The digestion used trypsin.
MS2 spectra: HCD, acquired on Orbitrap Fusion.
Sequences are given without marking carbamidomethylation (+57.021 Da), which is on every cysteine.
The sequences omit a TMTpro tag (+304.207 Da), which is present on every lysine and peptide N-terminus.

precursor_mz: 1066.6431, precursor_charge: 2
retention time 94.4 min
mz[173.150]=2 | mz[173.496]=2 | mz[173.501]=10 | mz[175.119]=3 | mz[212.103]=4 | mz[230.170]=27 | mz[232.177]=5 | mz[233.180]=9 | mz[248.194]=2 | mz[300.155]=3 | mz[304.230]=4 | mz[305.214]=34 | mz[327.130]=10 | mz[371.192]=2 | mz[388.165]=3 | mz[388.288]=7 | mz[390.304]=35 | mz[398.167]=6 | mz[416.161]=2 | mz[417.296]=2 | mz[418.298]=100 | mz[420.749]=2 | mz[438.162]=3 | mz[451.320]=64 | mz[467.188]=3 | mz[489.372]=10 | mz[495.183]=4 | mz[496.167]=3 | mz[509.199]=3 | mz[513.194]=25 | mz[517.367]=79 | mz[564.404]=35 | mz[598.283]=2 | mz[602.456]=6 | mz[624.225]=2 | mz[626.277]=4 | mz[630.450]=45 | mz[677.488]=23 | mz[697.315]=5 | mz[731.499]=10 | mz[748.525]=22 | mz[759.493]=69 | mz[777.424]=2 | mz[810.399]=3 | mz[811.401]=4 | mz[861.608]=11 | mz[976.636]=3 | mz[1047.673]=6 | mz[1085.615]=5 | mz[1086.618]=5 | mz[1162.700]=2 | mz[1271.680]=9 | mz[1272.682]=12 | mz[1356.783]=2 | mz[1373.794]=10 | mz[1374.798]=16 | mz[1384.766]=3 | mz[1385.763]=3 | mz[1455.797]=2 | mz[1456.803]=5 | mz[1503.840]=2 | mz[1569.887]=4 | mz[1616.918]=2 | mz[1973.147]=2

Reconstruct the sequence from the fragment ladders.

The precursor is at m/z 1066.6431, its charge is 2+, and its neutral mass is 2131.272 Da.

Take water plus a proton (19.018) as the start and read the y series from the C-terminus:
y1 451.320: +432.302 = K(+304.21)
y2 564.404: +113.084 = L/I
y3 677.488: +113.084 = L/I
y4 748.525: +71.037 = A
y5 861.608: +113.083 = L/I
y6 976.636: +115.028 = D
y7 1047.673: +71.037 = A
y8 1162.700: +115.027 = D
y10 1373.794: +211.094 = tentatively N + P, order unknown
Last y ion to whole peptide (MH+): 758.48 = a gap, not read here

b ladder as read from the N-terminus, with a proton (1.007) as the base:
b1 418.298: +417.291 = L/I with the terminal +304.21
b2 517.367: +99.069 = V
b3 630.450: +113.083 = L/I
b4 759.493: +129.043 = E
b? 1085.615: +326.122 = maybe Y + Y
b? 1271.680: +186.065 = tentatively W, or A + D, or E + G, order unknown
b? 1384.766: +113.086 = L/I
b? 1455.797: +71.031 = A
Last b ion to MH+ minus water: 658.47 = a gap, not read here

Result: LVLE{211.094}DADLALLK, incomplete where a mass is shown. L is written for L/I.

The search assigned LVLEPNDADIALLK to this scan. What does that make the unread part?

211.094 = PN (calculated 211.096)
Peptide mass: 2131.275 Da (calculated).

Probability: 99%
Labelled peaks:
| m/z | ion |
|---|---|
| 451.320 | y_1 |
| 564.404 | y_2 |
| 677.488 | y_3 |
| 748.525 | y_4 |
| 861.608 | y_5 |
| 976.636 | y_6 |
| 1047.673 | y_7 |
| 1162.700 | y_8 |
| 1373.794 | y_10 |
| 418.298 | b_1 |
| 517.367 | b_2 |
| 630.450 | b_3 |
| 759.493 | b_4 |
| 1085.615 | b_7 |
| 1271.680 | b_9 |
| 1384.766 | b_10 |
| 1455.797 | b_11 |
| 731.499 | y_4-17 |
| 390.304 | a_1 |
| 489.372 | a_2 |
| 602.456 | a_3 |
| 212.103 | internal PN |
| 300.155 | internal ADI |
| 327.130 | internal PND |
| 371.192 | internal ADIA |
| 398.167 | internal PNDA |
| 513.194 | internal PNDAD |
| 626.277 | internal PNDADI |
| 305.214 | cleaved tag |
| 1086.618 | b_7+i |
| 1272.682 | b_9+i |
| 1374.798 | y_10+i |
| 1385.763 | b_10+i |